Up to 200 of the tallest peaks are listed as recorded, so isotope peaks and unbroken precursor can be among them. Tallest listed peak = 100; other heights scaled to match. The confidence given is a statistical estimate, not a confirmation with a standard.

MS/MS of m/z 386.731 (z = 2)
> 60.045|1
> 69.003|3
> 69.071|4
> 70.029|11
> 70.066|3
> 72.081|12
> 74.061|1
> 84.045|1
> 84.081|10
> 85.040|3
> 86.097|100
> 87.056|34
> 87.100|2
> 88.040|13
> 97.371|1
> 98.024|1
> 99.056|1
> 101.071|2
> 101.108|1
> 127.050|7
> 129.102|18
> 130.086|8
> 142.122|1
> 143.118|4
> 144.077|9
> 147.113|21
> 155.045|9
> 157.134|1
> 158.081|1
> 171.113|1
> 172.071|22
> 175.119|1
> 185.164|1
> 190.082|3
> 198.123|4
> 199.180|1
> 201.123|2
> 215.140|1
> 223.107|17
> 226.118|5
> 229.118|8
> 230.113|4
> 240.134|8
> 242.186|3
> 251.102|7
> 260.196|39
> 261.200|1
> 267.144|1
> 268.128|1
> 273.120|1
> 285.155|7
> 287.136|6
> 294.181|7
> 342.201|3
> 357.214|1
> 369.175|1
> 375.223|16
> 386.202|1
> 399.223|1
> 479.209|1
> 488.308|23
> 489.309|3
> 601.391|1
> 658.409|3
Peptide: NGIIDLK - confident, 99%
Molecular formula: C34H61N9O11
Theoretical neutral mass: 771.4491 Da
Explained intensity: 75%
Bond coverage: 6 of 6
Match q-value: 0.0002
Protein match: Cysteine desulfurase IscS (iscS, P0A6B9)
Protein's organism: Escherichia coli
Observed mass: 771.447 Da
Assignments: [(147.113, "y1"), (260.196, "y2"), (375.223, "y3"), (488.308, "y4"), (601.391, "y5"), (658.409, "y6"), (172.071, "b2"), (285.155, "b3"), (129.102, "y1-18"), (130.086, "y1-17"), (242.186, "y2-18"), (357.214, "y3-18"), (155.045, "b2-17"), (267.144, "b3-18"), (268.128, "b3-17"), (87.056, "a1"), (144.077, "a2"), (143.118, "int GI-28"), (171.113, "int GI"), (201.123, "int ID-28"), (229.118, "int ID"), (342.201, "int IID"), (399.223, "int GIID"), (84.081, "imm. K-17"), (86.097, "imm. L/I"), (88.040, "imm. D"), (101.108, "imm. K"), (87.100, "imm. L/I iso1"), (261.200, "y2 iso1"), (489.309, "y4 iso1")]

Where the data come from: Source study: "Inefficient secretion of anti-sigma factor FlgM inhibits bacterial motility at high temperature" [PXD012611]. Sample: Escherichia coli. The study compares the proteome and transcriptome of Escherichia coli grown at 37°C and at febrile 42°C to explain why motility drops at high temperature. Proteomes were measured by data-independent acquisition, with a project-specific spectral library built from a pooled peptide sample split into high-pH fractions. Conditions of this sample: run type: fraction series; material: cells; pool: peptides of all growth temperatures (37°C and 42°C); extract: high pH reversed-phase peptide fraction. Proteolysis was carried out with trypsin. Instrument = Q Exactive.